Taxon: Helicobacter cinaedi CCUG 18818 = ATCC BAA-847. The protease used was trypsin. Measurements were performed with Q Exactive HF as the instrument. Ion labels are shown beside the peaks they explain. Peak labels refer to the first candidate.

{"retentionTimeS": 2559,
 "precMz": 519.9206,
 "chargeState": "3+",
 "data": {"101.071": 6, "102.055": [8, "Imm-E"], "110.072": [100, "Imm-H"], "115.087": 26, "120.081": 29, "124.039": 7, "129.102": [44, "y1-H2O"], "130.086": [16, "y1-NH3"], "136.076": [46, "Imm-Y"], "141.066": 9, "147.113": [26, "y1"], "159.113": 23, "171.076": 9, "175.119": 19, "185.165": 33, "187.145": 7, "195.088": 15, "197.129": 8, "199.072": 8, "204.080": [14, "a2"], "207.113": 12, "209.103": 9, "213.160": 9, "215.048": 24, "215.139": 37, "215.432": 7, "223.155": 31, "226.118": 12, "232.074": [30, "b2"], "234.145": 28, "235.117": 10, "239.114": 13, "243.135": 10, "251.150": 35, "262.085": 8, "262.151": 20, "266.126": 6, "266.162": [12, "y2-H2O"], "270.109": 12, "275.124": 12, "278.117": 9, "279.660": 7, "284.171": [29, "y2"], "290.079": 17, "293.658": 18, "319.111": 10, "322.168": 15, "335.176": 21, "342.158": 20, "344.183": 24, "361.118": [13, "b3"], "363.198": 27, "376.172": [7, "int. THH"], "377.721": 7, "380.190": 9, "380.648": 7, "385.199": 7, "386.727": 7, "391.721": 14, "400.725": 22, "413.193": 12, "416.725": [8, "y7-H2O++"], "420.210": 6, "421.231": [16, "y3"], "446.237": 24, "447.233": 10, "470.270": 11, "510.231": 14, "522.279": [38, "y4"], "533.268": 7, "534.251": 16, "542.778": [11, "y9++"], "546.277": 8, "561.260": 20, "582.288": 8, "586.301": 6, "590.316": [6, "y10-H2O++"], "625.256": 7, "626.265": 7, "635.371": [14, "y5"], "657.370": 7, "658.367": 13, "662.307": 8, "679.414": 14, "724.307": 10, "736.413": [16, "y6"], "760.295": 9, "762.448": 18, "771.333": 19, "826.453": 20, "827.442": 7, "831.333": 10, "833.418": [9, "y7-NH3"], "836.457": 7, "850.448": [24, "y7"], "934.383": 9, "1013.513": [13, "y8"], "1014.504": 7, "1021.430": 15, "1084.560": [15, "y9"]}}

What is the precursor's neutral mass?
First m/z − 1.00728, then × 3: 1556.740 Da.

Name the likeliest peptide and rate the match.
#1 AC(+57.02)EIAYNTITHHK: 0.99

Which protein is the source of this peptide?
Capsular polysaccharide biosynthsis protein (HCBAA847_0320, A0AAI8ML95), residues 115 to 127.

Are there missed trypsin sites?
No site was missed.

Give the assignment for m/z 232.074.
m/z 232.074 is b2: the first 2 residues (AC), charge 1+.

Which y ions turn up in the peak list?
y1, y2, y3, y4, y5, y6, y7, y8 and y9.